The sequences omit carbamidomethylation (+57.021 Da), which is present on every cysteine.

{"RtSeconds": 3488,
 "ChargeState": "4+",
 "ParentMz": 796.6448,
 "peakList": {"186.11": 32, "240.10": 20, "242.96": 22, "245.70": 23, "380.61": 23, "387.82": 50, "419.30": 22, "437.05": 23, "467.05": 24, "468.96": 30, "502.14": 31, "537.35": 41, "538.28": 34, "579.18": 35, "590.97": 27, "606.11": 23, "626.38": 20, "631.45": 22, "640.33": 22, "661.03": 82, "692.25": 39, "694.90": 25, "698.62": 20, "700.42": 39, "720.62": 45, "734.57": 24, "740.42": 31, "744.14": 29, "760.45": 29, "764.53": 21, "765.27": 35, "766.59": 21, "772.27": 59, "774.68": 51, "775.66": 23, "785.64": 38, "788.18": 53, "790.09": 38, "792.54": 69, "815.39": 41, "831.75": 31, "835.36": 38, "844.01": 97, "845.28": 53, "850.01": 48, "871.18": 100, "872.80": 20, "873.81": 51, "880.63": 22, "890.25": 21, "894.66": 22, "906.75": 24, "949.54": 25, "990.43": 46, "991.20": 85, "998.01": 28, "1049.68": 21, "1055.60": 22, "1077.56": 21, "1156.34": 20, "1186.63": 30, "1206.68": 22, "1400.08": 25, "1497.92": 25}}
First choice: EMGQKPAPEVHPAGADAPLVDAEVHVESFR
Probability: 0.90
Other candidates: none
Elemental formula: C139H215N39O45S | Calculated mass: 3182.5455 Da | Precursor error: +1.4 ppm | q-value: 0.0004 | Protein match: Transcriptional regulator MntR (mntR, A0A1P8QQV4) | Position in protein: 11-40 | Organism: Methylorubrum extorquens | Measured neutral mass: 3182.550 Da | Order not shown by the fragments: E1-K5, P6-H11, P12-A13, G14-A17, P18-A22, V26-R30
Peaks accounted for:
mz,ion
871.18,y25+++
844.01,b17++
661.03,y19+++
792.54,prec-H2O++++
873.81,y7
774.68,y6
850.01,b25+++
502.14,y8++
1497.92,y13
906.75,y17++
775.66,y6 isotope
1049.68,b10-H2O
1156.34,b23++

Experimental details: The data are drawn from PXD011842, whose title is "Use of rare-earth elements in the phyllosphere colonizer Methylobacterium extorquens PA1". Biological source: Methylorubrum extorquens PA1. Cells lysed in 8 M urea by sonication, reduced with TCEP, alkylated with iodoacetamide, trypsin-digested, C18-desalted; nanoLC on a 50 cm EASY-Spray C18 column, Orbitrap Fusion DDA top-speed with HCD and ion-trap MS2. Conditions of this sample: strain: PA1; material: bacterial cells. The proteins had been digested by trypsin. Recorded with HCD fragmentation (instrument: Orbitrap Fusion). Low-resolution MS/MS; allow 0.5 m/z on fragment masses.